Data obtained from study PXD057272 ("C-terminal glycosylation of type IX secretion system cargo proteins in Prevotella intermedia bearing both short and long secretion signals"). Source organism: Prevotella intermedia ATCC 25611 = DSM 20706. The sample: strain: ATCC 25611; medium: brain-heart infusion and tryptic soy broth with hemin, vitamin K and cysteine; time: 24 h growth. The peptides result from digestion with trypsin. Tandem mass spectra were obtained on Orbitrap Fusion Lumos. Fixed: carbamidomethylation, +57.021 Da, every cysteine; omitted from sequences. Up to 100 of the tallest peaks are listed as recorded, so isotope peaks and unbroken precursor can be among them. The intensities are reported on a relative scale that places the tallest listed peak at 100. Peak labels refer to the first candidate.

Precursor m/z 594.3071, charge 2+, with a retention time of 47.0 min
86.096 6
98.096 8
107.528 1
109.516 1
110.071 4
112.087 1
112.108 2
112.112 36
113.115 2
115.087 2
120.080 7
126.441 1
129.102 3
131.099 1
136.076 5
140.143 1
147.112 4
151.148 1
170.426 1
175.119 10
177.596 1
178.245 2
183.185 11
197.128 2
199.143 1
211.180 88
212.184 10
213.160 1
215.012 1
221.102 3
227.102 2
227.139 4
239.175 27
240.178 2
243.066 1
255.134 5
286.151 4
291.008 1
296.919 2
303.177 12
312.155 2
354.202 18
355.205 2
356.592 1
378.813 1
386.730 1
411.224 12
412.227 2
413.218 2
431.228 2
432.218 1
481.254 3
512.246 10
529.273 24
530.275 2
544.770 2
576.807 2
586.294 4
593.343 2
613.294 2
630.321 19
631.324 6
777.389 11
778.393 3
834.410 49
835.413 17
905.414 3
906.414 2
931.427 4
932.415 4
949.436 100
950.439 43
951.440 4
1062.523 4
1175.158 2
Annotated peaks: imm L/I (86.10), a1+ (98.10), imm R-NH3 (112.09), imm F (120.08), y1+ (175.12), a2+ (211.18), a2+ 13C (212.18), int(PE) (227.10), b2+ (239.18), b2+ 13C (240.18), y2-NH3+ (286.15), y2+ (303.18), b3+ (354.20), b3+ 13C (355.21), b4+ (411.22), b4+ 13C (412.23), y3+ (432.22), y4-NH3+ (512.25), y4+ (529.27), y4+ 13C (530.28), y5-NH3+ (613.29), y5+ (630.32), y5+ 13C (631.32), y6+ (777.39), y6+ 13C (778.39), y7+ (834.41), y7+ 13C (835.41), y8-H2O+ (931.43), y8-NH3+ (932.42), y8+ (949.44), y8+ 13C (950.44), y8+ 13C2 (951.44), y9+ (1062.52)
Match: (+26)-VLDGFTPEQR
Confidence: good, 85%
PTMs: an acetaldehyde adduct on the N-terminus; Error: +1.2 ppm; Bonds covered: 9 of 9; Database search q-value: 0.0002